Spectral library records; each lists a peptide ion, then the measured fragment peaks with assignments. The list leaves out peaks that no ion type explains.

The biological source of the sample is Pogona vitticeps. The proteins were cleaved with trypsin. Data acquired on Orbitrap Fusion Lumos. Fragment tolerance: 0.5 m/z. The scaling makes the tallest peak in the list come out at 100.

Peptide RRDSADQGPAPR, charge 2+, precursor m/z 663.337
<peaks>
654.3  100 (parent-H2O^2)
625.4  45 (y6)
701.4  29 (b6)
585.3  27 (y11^2)
1013.5  23 (y10)
898.5  18 (y9)
684.3  10 (b6-NH3)
1169.6  7 (y11)
996.5  6 (y10-NH3)
428.3  6 (b3)
411.3  6 (b3-NH3)
683.4  6 (b6-H2O)
</peaks>
Posterior probability: 0.99

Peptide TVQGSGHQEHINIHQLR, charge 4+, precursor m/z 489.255
<peaks>
580.2  100 (y9^2)
173.2  43 (a2)
780.5  24 (y6)
553.4  17 (y4)
585.5  14 (y15^3)
813.7  11 (y14^2)
523.9  11 (y13^3)
666.4  10 (y5)
516.0  10 (y8^2)
476.0  9 (y11^3)
644.6  9 (y10^2)
447.5  9 (y7^2)
201.3  9 (b2)
536.3  9 (y4-NH3)
785.0  8 (y13^2)
416.4  7 (y3)
893.5  7 (y7)
741.6  6 (y12^2)
</peaks>
Posterior probability: 0.99

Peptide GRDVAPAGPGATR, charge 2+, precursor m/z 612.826
<peaks>
603.9  100 (parent-H2O^2)
726.4  51 (y8)
896.5  29 (y10)
1011.6  28 (y11)
797.5  24 (y9)
499.4  19 (b5)
482.2  15 (b5-NH3)
1050.6  15 (b12)
558.4  14 (y6)
258.2  13 (y2-H2O)
329.2  12 (b3 or y3-H2O)
993.6  12 (y11-H2O)
949.6  12 (b11)
667.5  12 (b7)
</peaks>
Posterior probability: 0.99

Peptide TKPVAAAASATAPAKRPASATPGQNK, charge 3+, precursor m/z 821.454
<peaks>
1117.4  100 (y24^2)
745.4  64 (y24^3)
1019.4  43 (y22^2)
948.2  29 (y20^2)
912.7  26 (y19^2)
983.8  26 (y21^2)
877.2  21 (y18^2)
1068.9  10 (y23^2)
798.1  10 (y16^2)
833.6  9 (y17^2)
1422.8  8 (y14)
712.2  8 (y14^2)
230.2  6 (b2)
543.3  5 (y5)
970.7  4 (y10)
639.5  4 (b7)
710.4  4 (b8)
568.2  3 (b6)
1493.9  3 (y15)
</peaks>
Posterior probability: 0.99

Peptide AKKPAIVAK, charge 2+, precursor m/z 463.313
<peaks>
598.4  100 (y6)
726.6  60 (y7)
200.1  19 (b2)
708.5  14 (b7)
364.0  13 (y7^2)
454.4  13 (parent-H2O^2)
428.1  12 (y8^2)
580.4  12 (y6-H2O)
779.5  9 (b8)
218.2  8 (y2)
328.2  8 (b3)
609.5  5 (b6)
408.3  5 (b4-NH3)
501.4  4 (y5)
</peaks>
Posterior probability: 0.99